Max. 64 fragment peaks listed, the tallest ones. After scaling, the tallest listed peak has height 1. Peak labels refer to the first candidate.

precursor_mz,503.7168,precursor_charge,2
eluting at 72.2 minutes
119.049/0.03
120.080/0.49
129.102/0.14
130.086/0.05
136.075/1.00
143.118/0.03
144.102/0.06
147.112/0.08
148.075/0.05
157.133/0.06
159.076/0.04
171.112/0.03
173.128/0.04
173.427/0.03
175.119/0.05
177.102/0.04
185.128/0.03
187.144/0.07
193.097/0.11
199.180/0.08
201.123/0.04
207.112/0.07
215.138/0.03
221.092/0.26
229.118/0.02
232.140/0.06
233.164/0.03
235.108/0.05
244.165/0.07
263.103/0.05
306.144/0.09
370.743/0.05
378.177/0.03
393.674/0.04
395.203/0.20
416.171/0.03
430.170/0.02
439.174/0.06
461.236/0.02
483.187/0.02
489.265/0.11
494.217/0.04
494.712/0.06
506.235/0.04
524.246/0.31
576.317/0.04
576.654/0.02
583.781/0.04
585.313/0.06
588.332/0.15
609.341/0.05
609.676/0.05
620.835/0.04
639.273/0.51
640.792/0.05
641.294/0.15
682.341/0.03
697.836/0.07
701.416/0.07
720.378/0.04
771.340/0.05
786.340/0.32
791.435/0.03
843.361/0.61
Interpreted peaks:
ion	m/z
y1	175.119
y2	232.140
y3	395.203
y4	524.246
y5	639.273
y6	786.340
y6^2	393.674
y7	843.361
b2	221.092
b4	483.187
y3-NH3	378.177
y4-H2O	506.235
a2	193.097
precursor-H2O^2	494.712
internal-FD-CO	235.108
internal-FD	263.103
imm(F)	120.080
imm(Y)	136.075
Likeliest peptide: YGFDEYGR (prob. 0.99)
Mods: none
Precursor mass error: -0.2 ppm
Cleavages seen: 7 of 7
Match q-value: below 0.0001
Neutral mass: 1005.419 Da
Stretches of unproven order: none

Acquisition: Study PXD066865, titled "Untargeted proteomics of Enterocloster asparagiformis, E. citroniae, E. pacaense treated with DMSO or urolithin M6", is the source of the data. Sample details: material: cell lysate; treatment: vehicle (DMSO); time: 4 h. For digestion, trypsin was used. Mass spectrometer used: Orbitrap Fusion.